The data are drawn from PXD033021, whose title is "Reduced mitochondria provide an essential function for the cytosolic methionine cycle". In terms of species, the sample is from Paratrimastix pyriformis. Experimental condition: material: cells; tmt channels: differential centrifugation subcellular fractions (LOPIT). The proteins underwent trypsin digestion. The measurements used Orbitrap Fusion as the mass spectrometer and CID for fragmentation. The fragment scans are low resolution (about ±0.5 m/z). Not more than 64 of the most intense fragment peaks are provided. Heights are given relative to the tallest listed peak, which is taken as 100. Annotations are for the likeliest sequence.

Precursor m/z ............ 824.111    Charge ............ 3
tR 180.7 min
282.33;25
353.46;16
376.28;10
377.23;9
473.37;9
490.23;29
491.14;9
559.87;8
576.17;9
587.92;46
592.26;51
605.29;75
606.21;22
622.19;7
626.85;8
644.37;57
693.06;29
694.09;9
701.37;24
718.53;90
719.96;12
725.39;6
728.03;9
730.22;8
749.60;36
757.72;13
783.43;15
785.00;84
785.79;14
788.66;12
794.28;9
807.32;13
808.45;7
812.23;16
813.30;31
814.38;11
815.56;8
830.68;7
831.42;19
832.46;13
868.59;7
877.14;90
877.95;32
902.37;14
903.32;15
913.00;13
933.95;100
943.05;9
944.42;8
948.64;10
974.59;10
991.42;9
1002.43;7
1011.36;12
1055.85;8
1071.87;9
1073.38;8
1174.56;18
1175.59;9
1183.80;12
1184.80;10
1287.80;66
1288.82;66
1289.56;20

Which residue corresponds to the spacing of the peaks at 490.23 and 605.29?
Gap 115.06: aspartate (D), residue mass 115.03.

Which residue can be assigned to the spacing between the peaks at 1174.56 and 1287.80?
The separation is 113.24, consistent with leucine or isoleucine (L/I) at residue mass 113.08.

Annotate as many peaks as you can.
ion	m/z
y1	376.28
y2	490.23
y3	605.29
y4	718.53
y5	831.42
y9	1183.80
y9(2+)	592.26
b6	1011.36
b7	1174.56
b7(2+)	587.92
b8	1287.80
b8(2+)	644.37
b9(2+)	693.06
b10(2+)	749.60
b11(2+)	785.00
b13(2+)	877.14
b14(2+)	933.95
b15(2+)	991.42
y2-NH3	473.37
y4-NH3	701.37
a3	622.19
y2+i	491.14
y3+i	606.21
y5+i	832.46
b7+i	1175.59
y9+i	1184.80
b8+i	1288.82

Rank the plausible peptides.
(tmt)-C(cam)MEVFDYLPIAALIDNK(tmt)
Confidence in the match: near certain
Other possibilities: none

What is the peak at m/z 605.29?
What appears at m/z 605.29 is y3, namely the last 3 residues (DNK), charge 1+.

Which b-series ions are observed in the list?
b6, b7, b8, b9, b10, b11, b13, b14 and b15.